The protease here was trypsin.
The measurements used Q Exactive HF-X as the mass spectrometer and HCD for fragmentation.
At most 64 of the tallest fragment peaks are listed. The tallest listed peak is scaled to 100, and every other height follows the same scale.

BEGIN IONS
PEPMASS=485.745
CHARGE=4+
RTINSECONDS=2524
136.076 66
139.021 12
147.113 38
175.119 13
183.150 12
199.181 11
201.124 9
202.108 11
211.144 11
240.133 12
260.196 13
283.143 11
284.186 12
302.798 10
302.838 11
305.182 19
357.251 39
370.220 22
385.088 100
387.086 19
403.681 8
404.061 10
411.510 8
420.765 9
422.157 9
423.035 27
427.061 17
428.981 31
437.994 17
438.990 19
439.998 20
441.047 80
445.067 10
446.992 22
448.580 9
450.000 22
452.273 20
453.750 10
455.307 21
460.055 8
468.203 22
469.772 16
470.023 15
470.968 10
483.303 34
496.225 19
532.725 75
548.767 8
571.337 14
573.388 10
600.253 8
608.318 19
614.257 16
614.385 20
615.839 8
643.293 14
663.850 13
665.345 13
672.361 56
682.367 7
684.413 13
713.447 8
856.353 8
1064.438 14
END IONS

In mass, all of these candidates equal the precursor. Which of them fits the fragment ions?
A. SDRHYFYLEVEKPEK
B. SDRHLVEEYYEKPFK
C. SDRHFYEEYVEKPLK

C; SDRHFYEEYVEKPLK.

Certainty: high, 99%
Peak identities:
- 136.08: imm Y
- 147.11: y1+
- 260.20: y2+
- 357.25: y3+
- 403.68: b6++
- 422.16: YEE internal
- 468.20: b7++
- 496.23: b4+
- 532.73: b8++
- 614.26: b9++
- 614.39: y5+
- 643.29: b5+
- 713.45: y6+
- 1064.44: b8+